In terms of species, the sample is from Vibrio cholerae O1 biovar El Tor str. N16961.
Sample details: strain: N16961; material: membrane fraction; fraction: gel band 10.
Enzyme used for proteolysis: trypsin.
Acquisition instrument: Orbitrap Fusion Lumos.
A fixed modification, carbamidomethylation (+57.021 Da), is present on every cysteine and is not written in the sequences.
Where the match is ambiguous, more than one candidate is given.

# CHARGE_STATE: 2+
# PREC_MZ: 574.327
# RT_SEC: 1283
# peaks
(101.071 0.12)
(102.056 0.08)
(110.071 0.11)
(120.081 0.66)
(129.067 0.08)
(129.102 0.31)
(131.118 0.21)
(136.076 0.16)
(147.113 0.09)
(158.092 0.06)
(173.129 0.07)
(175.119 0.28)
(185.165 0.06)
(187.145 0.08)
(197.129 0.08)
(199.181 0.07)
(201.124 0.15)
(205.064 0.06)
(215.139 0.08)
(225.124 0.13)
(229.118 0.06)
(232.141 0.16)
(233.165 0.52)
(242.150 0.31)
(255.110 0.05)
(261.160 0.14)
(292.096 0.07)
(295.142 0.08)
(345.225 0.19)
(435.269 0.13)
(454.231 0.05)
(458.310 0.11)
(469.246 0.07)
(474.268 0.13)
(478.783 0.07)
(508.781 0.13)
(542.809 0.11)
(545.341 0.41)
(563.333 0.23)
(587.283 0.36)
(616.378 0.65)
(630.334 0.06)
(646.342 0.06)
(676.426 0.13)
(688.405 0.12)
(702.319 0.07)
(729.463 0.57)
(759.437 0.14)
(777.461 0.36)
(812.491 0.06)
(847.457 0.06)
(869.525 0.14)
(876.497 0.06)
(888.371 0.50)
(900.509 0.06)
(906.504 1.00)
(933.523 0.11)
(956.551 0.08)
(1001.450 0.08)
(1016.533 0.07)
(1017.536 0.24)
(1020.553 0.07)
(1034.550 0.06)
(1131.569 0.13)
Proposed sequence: LQETIQFLR
Probability correct: 99%
Mods: none
Molecular formula: C52H86N14O15
Source protein: Uncharacterized protein (VC_1492, Q9KRZ1)
Protein positions: 214-222
Protein's organism: Vibrio cholerae
Precursor neutral mass: 1146.639 Da
Assigned peaks:
ion	m/z
immonium Q	101.07
immonium E	102.06
immonium F	120.08
y1-NH3+	158.09
y1+	175.12
b2-NH3+	225.12
b2+	242.15
y3+	435.27
b4-H2O+	454.23
y8-H2O++	508.78
y4+	563.33
y5+	676.43
y6-H2O+	759.44
y6+	777.46
y7+	906.50
y8-H2O+	1016.53
y8-NH3+	1017.54
y8+	1034.55
Likely also present: GASGM[Oxidation]LASLLGR [z=2] - b2+ 129.07, y2+ 232.14, y3+ 345.23, y4+ 458.31, y5+ 545.34, y6+ 616.38, y7+ 729.46, y8+ 876.50, y9+ 933.52, y10+ 1020.55